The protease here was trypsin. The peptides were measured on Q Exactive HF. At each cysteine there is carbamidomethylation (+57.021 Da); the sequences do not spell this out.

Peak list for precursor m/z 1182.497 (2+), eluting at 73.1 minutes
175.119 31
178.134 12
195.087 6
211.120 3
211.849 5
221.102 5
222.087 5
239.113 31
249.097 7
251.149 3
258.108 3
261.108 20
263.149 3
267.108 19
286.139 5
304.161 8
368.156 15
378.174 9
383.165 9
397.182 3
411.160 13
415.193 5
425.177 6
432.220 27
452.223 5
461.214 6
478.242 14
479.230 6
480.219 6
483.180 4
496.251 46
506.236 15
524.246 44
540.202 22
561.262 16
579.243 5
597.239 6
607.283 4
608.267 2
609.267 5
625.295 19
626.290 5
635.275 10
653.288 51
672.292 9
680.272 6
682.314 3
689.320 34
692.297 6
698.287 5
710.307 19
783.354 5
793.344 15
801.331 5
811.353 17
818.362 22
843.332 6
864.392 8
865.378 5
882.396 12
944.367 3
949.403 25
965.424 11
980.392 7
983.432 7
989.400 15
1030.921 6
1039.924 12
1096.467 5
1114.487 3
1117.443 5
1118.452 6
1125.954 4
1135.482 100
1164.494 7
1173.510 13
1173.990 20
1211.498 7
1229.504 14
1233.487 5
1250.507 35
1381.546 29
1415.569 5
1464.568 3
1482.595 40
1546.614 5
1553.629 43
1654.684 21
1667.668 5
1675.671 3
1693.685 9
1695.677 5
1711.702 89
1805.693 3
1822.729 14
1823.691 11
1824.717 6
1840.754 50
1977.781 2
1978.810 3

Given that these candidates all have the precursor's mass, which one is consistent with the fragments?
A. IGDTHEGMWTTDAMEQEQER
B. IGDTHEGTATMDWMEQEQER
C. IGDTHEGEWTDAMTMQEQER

Best fit: B

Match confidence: confident, 99%
Assignments: 175.119 (y1); 304.161 (y2); 432.220 (y3); 561.262 (y4); 689.320 (y5); 818.362 (y6); 949.403 (y7); 1135.482 (y8); 1250.507 (y9); 1381.546 (y10); 1482.595 (y11); 1553.629 (y12); 1654.684 (y13); 1711.702 (y14); 1840.754 (y15); 1977.781 (y16); 989.400 (y16²⁺); 1039.924 (y17²⁺); 1125.954 (y19²⁺); 286.139 (b3); 524.246 (b5); 653.288 (b6); 710.307 (b7); 811.353 (b8); 882.396 (b9); 983.432 (b10); 1114.487 (b11); 1229.504 (b12); 1415.569 (b13); 1546.614 (b14); 1675.671 (b15); 1030.921 (b18²⁺); 415.193 (y3-NH3); 672.292 (y5-NH3); 801.331 (y6-NH3); 1118.452 (y8-NH3); 1233.487 (y9-NH3); 1464.568 (y11-H2O); 1693.685 (y14-H2O); 1822.729 (y15-H2O); 980.392 (y16-H2O²⁺); 1117.443 (y19-NH3²⁺); 506.236 (b5-H2O); 635.275 (b6-H2O); 692.297 (b7-H2O); 793.344 (b8-H2O); 864.392 (b9-H2O); 965.424 (b10-H2O); 1096.467 (b11-H2O); 1211.498 (b12-H2O); 496.251 (a5); 625.295 (a6); 682.314 (a7); 1173.990 (parent-NH3²⁺); 211.120 (internal TH-CO); 221.102 (internal TH-H2O); 239.113 (internal TH); 249.097 (internal HE-H2O); 258.108 (internal EQ); 267.108 (internal HE); 368.156 (internal THE); 411.160 (internal GDTH); 425.177 (internal THEG); 483.180 (internal DTHE)